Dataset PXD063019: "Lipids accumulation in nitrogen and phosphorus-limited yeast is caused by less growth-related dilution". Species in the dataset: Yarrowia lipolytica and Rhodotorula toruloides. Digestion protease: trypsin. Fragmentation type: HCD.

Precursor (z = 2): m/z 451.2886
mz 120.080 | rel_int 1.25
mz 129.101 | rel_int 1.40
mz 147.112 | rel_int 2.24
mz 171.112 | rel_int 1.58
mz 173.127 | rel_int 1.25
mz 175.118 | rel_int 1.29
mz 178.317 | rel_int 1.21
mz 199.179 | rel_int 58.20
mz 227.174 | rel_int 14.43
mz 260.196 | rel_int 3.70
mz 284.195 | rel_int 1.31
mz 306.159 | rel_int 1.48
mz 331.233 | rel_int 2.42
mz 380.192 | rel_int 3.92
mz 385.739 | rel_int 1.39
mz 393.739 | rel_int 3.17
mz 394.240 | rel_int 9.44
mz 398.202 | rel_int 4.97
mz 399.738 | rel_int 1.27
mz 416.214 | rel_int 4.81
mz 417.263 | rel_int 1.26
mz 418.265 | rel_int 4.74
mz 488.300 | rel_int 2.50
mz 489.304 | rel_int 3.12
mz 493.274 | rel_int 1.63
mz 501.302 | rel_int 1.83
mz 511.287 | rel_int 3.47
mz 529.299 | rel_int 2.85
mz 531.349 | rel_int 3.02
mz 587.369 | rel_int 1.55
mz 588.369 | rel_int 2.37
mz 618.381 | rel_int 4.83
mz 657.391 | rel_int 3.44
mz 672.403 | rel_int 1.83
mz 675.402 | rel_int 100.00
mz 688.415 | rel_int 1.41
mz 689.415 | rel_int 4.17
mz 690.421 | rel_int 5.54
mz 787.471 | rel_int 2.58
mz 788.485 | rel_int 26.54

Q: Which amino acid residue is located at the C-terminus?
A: Lysine, K.

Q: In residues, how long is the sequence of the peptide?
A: Peptide length = 9 residues.

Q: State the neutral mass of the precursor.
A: That works out to 900.563 Da: (m/z − 1.00728) × 2.

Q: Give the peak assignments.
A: 147.112 -> y_1 | 260.196 -> y_2 | 331.233 -> y_3 | 418.265 -> y_4 | 531.349 -> y_5 | 618.381 -> y_6 | 675.402 -> y_7 | 788.485 -> y_8 | 227.174 -> b_2 | 284.195 -> b_3 | 129.101 -> y_1-H2O | 657.391 -> y_7-H2O | 385.739 -> y_8-H2O++ | 199.179 -> a_2 | 171.112 -> int. LG

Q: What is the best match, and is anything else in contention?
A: {"LLGSLSAIK": "confident"}